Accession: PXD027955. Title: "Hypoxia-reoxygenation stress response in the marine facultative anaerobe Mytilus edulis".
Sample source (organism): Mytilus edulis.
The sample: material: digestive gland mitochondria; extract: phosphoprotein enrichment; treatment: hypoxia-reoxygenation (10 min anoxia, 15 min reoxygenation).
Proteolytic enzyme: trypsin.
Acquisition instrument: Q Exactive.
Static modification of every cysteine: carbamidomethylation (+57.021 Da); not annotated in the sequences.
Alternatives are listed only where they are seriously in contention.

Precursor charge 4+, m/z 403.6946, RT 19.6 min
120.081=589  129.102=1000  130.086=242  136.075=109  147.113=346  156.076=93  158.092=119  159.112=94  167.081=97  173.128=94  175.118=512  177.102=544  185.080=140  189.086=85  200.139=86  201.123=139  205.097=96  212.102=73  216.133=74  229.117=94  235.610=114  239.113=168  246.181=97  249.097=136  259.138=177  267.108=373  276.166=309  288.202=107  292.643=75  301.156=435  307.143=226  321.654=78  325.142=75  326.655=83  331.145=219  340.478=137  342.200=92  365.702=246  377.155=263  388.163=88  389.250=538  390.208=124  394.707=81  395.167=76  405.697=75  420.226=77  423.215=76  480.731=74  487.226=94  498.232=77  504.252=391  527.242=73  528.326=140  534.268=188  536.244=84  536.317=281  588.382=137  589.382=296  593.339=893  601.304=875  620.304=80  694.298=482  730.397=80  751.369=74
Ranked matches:
- HEQKEDN[Deamidated]HGFITR: confident, 98%
Mods: deamidation on N7
Formula: C68H102N22O24
Error: +3.4 ppm
Intensity explained: 39%
Bond coverage: 10 of 12
Protein: CRYAB (MEDL_63267, A0A8S3VBZ7)
Protein positions: 128-140
Species: Mytilus edulis
Neutral mass: 1610.749 Da
Residues the ladder does not order: H1-E2, K4-E5
What each peak is: 120.081 [imm(F)], 158.092 [y1-NH3], 175.118 [y1], 239.113 [a2], 249.097 [b2-H2O], 259.138 [y2-NH3], 267.108 [b2], 276.166 [y2], 326.655 [b5++], 340.478 [b8+++], 365.702 [y6++], 377.155 [b3-H2O], 389.250 [y3], 395.167 [b3], 423.215 [y7++], 480.731 [y8++], 536.244 [y9-H2O++], 536.317 [y4], 593.339 [y5], 730.397 [y6]